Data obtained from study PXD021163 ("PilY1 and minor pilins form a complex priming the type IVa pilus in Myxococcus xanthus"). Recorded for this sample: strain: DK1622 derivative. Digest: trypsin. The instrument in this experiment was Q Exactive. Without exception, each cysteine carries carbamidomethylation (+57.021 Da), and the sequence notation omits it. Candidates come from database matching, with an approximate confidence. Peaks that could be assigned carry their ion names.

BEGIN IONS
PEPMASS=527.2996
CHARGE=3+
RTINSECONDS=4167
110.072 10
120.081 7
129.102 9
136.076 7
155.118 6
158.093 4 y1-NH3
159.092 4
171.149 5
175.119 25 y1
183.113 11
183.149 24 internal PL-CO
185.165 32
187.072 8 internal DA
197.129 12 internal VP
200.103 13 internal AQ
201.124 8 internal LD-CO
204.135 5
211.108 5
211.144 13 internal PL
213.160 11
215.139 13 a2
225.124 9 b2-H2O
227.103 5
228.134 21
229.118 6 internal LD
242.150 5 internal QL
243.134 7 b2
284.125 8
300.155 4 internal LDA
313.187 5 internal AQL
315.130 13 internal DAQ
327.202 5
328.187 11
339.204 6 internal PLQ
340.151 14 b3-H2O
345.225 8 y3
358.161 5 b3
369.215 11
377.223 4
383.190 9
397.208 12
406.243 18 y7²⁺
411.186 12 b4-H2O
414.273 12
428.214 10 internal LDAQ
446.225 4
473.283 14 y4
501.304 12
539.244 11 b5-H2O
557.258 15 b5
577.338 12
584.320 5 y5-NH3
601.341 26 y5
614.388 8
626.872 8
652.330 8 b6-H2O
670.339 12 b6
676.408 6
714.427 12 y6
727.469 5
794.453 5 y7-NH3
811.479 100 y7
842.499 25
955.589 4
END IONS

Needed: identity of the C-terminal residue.
Arginine, R.

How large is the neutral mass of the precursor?
1578.877 Da, which is the difference m/z − 1.00728 multiplied by 3.

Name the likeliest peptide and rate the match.
ELDAQLVPLQQAVR
Confidence: near certain, 99%
Probable second peptide in the scan: VLDLISPIGK [z=2] - 204.135: y2, 213.160: b2, 328.187: b3, 414.273: y4, 501.304: y5, 614.388: y6, 727.469: y7, 842.499: y8, 955.589: y9